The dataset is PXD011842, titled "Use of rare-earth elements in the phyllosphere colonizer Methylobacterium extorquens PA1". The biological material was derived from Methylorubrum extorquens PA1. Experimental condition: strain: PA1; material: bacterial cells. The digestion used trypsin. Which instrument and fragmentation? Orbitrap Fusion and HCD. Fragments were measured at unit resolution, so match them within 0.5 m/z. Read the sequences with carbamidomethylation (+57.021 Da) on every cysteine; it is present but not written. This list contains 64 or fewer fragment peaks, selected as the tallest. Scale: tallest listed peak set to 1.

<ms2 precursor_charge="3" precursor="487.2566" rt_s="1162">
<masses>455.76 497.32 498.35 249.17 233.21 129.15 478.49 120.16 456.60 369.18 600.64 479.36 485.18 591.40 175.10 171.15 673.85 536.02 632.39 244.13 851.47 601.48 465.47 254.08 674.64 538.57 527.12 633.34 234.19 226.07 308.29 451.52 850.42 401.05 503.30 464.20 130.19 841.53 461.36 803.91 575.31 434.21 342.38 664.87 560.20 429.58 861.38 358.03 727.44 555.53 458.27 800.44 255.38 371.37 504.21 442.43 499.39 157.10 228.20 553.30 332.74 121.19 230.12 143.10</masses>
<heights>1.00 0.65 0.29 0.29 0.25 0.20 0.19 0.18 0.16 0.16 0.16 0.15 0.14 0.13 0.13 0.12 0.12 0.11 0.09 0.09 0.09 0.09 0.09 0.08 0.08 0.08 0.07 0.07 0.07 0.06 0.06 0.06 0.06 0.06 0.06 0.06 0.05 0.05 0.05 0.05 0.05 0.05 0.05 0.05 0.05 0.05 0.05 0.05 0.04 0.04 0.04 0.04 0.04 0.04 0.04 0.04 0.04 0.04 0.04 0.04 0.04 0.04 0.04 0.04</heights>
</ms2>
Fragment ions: 244.13 (y2), 497.32 (y4), 249.17 (y4++), 727.44 (y6), 841.53 (y7), 485.18 (y8++), 536.02 (y9++), 600.64 (y10++), 673.85 (y11++), 129.15 (y1-H2O), 233.21 (a2), 591.40 (y10-H2O++ or a5), 120.16 (imm. F), 498.35 (y4 isotope)
Ranked matches:
* LFETKNDDPRPK, 0.99
PTMs: none
Molecular formula: C64H102N18O21
Calculated mass: 1458.7467 Da
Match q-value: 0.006
Taxon: Methylorubrum extorquens
Precursor neutral mass: 1458.748 Da
Order not shown by the fragments: P9-R10, P11-K12